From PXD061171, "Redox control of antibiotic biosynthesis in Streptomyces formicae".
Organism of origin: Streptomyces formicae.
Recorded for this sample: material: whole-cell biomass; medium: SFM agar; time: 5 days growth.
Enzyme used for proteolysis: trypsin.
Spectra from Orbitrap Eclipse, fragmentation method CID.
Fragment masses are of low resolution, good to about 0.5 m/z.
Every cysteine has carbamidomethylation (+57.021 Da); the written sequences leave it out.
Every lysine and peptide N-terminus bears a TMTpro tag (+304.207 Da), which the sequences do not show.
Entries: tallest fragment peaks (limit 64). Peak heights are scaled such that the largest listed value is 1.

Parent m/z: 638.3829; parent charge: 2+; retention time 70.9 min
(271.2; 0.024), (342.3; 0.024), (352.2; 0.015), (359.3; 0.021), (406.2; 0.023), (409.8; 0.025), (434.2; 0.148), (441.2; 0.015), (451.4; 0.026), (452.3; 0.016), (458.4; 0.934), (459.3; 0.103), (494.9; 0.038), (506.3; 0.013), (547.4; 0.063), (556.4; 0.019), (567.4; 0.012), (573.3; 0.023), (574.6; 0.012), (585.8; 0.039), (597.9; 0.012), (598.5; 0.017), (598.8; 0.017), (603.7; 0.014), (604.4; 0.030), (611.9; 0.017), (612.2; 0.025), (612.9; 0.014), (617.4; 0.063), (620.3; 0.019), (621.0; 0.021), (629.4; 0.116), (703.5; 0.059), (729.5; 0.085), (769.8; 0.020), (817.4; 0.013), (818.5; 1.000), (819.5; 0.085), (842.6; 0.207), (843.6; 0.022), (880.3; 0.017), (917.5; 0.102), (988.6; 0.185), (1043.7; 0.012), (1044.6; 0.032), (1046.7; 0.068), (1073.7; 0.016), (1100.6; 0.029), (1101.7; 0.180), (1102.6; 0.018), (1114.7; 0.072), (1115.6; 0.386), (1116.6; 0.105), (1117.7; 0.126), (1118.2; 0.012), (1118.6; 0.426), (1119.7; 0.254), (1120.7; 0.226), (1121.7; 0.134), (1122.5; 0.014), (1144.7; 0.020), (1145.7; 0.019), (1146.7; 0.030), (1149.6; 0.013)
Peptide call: ELGVDVALR, probability 99%
Modified residues: only the fixed ones | Chemical formula: C50[13C]7H99N13[15N]2O17 | Theoretical neutral mass: 1274.7519 Da | Error: -0.5 ppm | Share of listed intensity explained: 58% | Backbone bonds with an ion: 8 of 8 | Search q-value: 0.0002 | Source protein: DNA topoisomerase (ATP-hydrolyzing) (KY5_5956, A0A291QHL7) | Residues: 307-315 | Neutral mass: 1274.751 Da
Annotation: y3 = 359.3, y4 = 458.4, y5 = 573.3, y7 = 729.5, y8 = 842.6, b1 = 434.2, b2 = 547.4, b3 = 604.4, b4 = 703.5, b5 = 818.5, b6 = 917.5, b7 = 988.6, b8 = 1101.7, y2-NH3 = 271.2, y3-NH3 = 342.3, a1 = 406.2, precursor-H2O^2+ = 629.4, y4 isotope = 459.3, b5 isotope = 819.5, y8 isotope = 843.6, b8 isotope = 1102.6